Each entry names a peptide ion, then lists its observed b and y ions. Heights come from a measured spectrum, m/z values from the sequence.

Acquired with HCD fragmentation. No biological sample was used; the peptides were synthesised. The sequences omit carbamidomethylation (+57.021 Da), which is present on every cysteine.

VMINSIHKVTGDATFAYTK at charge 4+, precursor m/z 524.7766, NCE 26
147.113 16 y1
231.116 48 b2
248.160 24 y2
315.168 32 y5^2
365.692 16 y6^2
411.224 36 y3
456.243 8 b13^3
482.261 80 y4
546.954 4 y15^3
584.969 24 y16^3
616.982 52 b17^3
622.663 96 y17^3
629.329 96 y5
648.342 16 b12^2
651.340 8 y12^2
666.344 100 y18^3
683.861 28 b13^2
719.870 24 y13^2
730.377 32 y6
734.385 16 b14^2
776.412 8 y14^2
801.414 12 y7
819.928 20 y15^2
876.949 32 y16^2
933.491 8 y17^2
973.463 8 y9
1074.510 8 y10

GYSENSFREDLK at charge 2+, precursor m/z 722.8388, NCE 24
147.113 21 y1
221.092 6 b2
260.197 98 y2
308.124 2 b3
375.224 5 y3
504.266 1 y4
504.759 6 y8^2
569.280 4 y9^2
593.244 2 b10^2
612.796 25 y10^2
649.786 2 b11^2
660.367 2 y5
694.328 2 y11^2
807.436 4 y6
894.468 6 y7
1008.511 8 y8
1070.454 3 b9
1137.553 2 y9
1185.481 100 b10
1224.585 6 y10
1298.565 21 b11

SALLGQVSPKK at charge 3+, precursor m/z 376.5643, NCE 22
147.113 7 y1
159.076 43 b2
230.150 2 y4^2
272.160 18 b3
275.208 2 y2
343.713 5 y6^2
372.224 39 y7^2
372.261 6 y3
385.245 3 b4
428.766 79 y8^2
459.293 23 y4
485.308 100 y9^2
491.290 1 b10^2
520.827 10 y10^2
558.361 19 y5
570.325 2 b6
669.393 2 b7
686.420 5 y6
743.441 52 y7
856.525 8 y8